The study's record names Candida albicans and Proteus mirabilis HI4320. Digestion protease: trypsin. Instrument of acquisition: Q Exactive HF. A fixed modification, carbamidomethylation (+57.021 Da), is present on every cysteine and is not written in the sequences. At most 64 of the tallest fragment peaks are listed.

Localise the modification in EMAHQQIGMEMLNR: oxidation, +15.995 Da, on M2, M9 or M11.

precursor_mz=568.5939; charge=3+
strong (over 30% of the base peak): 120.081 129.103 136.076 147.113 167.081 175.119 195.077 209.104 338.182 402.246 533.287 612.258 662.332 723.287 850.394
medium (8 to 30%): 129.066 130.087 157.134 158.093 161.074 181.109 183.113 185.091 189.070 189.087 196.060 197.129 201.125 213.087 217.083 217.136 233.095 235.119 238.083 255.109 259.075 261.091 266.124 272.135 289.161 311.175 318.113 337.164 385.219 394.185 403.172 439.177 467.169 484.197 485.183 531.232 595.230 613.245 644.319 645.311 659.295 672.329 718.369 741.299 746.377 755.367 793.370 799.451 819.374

On the basis of b5 at 613.245, y6 at 793.370 and y7 at 850.394, the site that fits is M2, not M9. The observation of y4 at 533.287, y5 at 662.332 and y7 at 850.394 is consistent with M2 and inconsistent with M11. The position is M2, as in EM[+15.9949]AHQQIGMEMLNR.

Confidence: 99%
Peaks accounted for: y1 (175.12) | y2 (289.16) | y3 (402.25) | y4 (533.29) | y5 (662.33) | y6 (793.37) | y7 (850.39) | b4 (485.18) | b5 (613.25) | b6 (741.30) | y1-NH3 (158.09) | y2-NH3 (272.14) | y3-NH3 (385.22) | y5-H2O (644.32) | b2-CH4SO (213.09) | b2-H2O (259.08) | b4-H2O (467.17) | b5-H2O (595.23) | b6-H2O (723.29) | internal-GM-CO (161.07) | internal-AH-CO (181.11) | internal-GM (189.07) | internal-AH (209.10) | internal-ME-CO (233.10) | internal-ME (261.09) | internal-HQ (266.12) | internal-GME (318.11) | internal-AHQ (337.16) | internal-HQQ (394.19) | internal-M[+15.9949]AHQ (484.20)